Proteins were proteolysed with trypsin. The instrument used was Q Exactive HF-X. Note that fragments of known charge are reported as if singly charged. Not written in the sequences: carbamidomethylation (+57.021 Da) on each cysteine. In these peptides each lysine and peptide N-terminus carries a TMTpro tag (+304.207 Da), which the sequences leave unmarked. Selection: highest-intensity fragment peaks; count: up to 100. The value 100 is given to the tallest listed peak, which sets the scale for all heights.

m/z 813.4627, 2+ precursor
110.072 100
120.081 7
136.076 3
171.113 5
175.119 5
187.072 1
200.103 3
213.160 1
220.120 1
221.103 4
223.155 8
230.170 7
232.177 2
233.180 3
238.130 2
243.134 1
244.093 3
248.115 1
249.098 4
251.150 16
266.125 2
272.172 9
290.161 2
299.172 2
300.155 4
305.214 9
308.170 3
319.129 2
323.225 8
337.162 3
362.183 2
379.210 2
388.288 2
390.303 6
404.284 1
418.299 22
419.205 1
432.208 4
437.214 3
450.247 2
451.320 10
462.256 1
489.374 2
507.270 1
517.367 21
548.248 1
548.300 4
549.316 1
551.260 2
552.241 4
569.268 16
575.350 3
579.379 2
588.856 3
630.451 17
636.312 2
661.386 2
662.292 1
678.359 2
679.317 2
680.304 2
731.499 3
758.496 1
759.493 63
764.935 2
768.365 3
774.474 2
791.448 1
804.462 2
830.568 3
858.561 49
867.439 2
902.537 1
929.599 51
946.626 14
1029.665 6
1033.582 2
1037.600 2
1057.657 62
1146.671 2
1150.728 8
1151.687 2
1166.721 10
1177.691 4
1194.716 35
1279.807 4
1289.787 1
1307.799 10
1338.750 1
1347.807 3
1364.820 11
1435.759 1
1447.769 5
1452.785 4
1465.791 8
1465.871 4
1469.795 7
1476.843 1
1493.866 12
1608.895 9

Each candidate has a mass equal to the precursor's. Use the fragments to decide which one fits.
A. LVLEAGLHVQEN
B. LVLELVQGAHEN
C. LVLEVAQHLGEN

C, that is, LVLEVAQHLGEN. b and y ions that find a matching peak: 7 for A, 7 for B and 16 for C.

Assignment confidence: secure
Interpreted peaks:
y3	319.129
y4	432.208
y5	569.268
y7	768.365
y8	867.439
b1	418.299
b2	517.367
b3	630.451
b4	759.493
b5	858.561
b6	929.599
b7	1057.657
b8	1194.716
b9	1307.799
b10	1364.820
b11	1493.866
y2-H2O	244.093
y5-H2O	551.260
y5-NH3	552.241
y6-H2O	679.317
y6-NH3	680.304
b8-NH3	1177.691
b8-H2O 2+	588.856
b9-H2O	1289.787
b10-NH3	1347.807
b11-NH3	1476.843
a1	390.303
a2	489.374
a4	731.499
a5	830.568
a7	1029.665
a8	1166.721
a9	1279.807
a11	1465.871
precursor-H2O 2+	804.462
internal VA	171.113
internal GE	187.072
internal AQ	200.103
internal VL	213.160
internal HL-CO	223.155
internal QH-CO	238.130
internal LE	243.134
internal HL	251.150
internal QH	266.125
internal VAQ	299.172
internal EVA	300.155
internal HLG	308.170
internal AQH	337.162
internal QHL	379.210
internal HLGE	437.214
internal AQHL	450.247
imm H	110.072
cleaved tag	305.214